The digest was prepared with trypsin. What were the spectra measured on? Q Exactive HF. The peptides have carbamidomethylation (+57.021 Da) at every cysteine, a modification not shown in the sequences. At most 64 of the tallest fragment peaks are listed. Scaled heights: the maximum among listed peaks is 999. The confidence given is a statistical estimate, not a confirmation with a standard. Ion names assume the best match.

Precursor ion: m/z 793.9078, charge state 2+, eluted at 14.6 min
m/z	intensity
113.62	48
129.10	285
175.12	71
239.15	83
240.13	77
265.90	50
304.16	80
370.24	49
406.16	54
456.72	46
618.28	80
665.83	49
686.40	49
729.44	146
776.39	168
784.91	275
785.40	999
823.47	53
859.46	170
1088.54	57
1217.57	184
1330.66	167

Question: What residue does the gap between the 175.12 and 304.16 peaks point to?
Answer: Difference 129.04, in line with glutamate (E) (residue mass 129.04).

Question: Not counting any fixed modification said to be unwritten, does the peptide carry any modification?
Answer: None.

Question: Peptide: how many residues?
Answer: Its length is 13 residues.

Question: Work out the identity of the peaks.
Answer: y1+ 175.12; b2-H2O+ 239.15; b2-NH3+ 240.13; y2+ 304.16; b3+ 370.24; y5+ 618.28; y11++ 665.83; prec-H2O++ 784.91; prec-NH3++ 785.40; y7+ 859.46; y9+ 1088.54; y10+ 1217.57; y11+ 1330.66

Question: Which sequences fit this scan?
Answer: QKIENDKINAEER, 99%

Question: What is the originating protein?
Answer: Uncharacterized protein (A0A7M6UDT2), residues 435 to 447.